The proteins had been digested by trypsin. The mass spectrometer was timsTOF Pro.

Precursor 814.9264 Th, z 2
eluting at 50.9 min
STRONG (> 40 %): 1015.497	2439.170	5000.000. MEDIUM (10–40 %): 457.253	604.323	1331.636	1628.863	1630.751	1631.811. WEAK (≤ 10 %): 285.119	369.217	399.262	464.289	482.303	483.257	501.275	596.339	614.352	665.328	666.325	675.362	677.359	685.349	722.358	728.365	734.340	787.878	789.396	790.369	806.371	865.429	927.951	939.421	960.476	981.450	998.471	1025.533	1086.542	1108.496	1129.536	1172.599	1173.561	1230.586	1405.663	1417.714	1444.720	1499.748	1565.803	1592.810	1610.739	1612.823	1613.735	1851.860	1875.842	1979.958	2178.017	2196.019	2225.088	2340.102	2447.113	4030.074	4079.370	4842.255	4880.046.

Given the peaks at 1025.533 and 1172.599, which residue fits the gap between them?
Observed difference: 147.066. Matching residue: phenylalanine (F). Residue mass: 147.068.

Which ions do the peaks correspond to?
399.26 b4, 457.25 y4, 482.30 b5-H2O, 596.34 b6-H2O, 604.32 y5, 614.35 b6, 666.33 y12 2+, 675.36 y6, 789.40 y7, 998.47 y9-NH3, 1015.50 y9, 1025.53 b10, 1129.54 y10, 1172.60 b11, 1230.59 y11, 1331.64 y12, 1444.72 y13

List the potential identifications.
IAITTNPENAFPGQR (99%)

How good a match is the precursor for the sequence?
The calculated m/z is 814.9232, so the error is +3.9 ppm.

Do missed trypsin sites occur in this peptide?
Zero.